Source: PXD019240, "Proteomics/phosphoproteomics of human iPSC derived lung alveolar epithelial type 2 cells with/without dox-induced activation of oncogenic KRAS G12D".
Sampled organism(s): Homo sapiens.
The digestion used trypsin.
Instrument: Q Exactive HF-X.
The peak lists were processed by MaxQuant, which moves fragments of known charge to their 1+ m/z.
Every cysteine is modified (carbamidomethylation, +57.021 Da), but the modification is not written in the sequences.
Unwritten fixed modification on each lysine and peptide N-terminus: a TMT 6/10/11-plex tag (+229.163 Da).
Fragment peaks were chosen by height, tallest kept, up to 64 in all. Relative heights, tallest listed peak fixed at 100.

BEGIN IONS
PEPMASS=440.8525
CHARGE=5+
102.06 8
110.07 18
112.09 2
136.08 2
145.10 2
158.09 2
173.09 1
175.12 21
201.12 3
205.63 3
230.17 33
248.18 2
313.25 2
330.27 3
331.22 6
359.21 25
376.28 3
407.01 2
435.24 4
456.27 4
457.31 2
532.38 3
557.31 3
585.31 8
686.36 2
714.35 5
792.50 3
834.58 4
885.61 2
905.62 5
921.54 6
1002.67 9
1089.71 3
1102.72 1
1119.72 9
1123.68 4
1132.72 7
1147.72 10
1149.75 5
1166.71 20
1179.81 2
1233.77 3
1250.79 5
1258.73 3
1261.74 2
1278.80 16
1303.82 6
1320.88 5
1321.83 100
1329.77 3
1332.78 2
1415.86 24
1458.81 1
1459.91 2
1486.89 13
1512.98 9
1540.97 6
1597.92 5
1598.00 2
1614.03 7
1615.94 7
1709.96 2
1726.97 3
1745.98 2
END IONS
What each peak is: imm E at 102.06; imm H at 110.07; imm R-NH3 at 112.09; imm Y at 136.08; y1-NH3 at 158.09; y1 at 175.12; whole tag at 230.17; a1 at 331.22; b1 at 359.21; y3 at 435.24; b2 at 456.27; a3 at 557.31; b3 at 585.31; a4 at 686.36; b4 at 714.35; y4 at 792.50; y5 at 921.54; y6 at 1278.80; y7 at 1415.86; y8 at 1486.89; y9-H2O at 1597.92; y9 at 1615.94; y10-H2O at 1726.97
Candidate peptides:
- EPEEAHKEKPYR (confidence 0.99)
Modifications: only the fixed ones
Elemental formula: C90[13C]12H161N22[15N]3O28
Error: +0.2 ppm
Matched intensity: 45%
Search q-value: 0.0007
Protein: Polynucleotide 5'-hydroxyl-kinase NOL9 (NOL9, Q5SY16)
Location: 682-693
Measured neutral mass: 2199.226 Da
Residues the ladder does not order: P10-Y11